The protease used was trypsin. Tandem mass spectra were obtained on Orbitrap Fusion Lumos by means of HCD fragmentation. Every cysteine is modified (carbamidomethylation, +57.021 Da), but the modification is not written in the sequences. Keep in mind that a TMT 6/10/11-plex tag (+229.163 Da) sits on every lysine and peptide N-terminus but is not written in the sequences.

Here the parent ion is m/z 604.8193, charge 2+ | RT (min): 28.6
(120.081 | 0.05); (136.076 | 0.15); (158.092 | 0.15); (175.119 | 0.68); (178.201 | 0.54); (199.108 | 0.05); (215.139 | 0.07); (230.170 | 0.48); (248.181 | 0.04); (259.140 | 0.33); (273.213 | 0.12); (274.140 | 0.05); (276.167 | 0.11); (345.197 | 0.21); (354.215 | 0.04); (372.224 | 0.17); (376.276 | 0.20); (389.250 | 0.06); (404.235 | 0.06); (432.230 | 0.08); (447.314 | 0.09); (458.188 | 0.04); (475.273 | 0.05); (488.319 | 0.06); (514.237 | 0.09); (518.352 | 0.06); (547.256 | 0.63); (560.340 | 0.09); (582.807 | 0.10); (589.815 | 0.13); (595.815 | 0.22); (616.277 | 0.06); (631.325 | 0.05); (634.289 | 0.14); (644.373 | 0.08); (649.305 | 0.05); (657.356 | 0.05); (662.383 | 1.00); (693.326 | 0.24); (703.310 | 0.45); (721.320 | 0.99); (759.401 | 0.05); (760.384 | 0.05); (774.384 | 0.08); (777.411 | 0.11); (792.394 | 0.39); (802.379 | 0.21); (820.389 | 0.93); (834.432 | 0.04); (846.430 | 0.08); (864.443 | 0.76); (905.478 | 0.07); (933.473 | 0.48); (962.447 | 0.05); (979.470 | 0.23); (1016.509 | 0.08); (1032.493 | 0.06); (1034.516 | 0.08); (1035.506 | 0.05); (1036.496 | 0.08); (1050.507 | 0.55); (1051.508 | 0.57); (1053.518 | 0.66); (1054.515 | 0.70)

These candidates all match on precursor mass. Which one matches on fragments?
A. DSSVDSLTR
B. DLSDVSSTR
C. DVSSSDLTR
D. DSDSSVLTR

Answer: D
Matches (b and y ions) = 10 for A, 8 for B, 8 for C and 15 for D.

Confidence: near certain
Labelled peaks: 662.383 -> y6, 721.320 -> b5, 820.389 -> b6, 864.443 -> y8, 175.119 -> y1, 547.256 -> b3, 933.473 -> b7, 230.170 -> whole tag, 703.310 -> b5-H2O, 792.394 -> a6, 259.140 -> y2-NH3, 693.326 -> a5, 595.815 -> precursor-H2O 2+, 802.379 -> b6-H2O, 345.197 -> b1, 372.224 -> y3-NH3, 158.092 -> y1-NH3, 634.289 -> b4, 777.411 -> y7, 276.167 -> y2, 644.373 -> y6-H2O, 846.430 -> y8-H2O, 432.230 -> b2, 1016.509 -> b8-H2O, 1034.516 -> b8, 215.139 -> internal LT, 905.478 -> a7, 389.250 -> y3, 488.319 -> y4, 616.277 -> b4-H2O, 404.235 -> a2, 760.384 -> y7-NH3, 274.140 -> internal SSV, 759.401 -> y7-H2O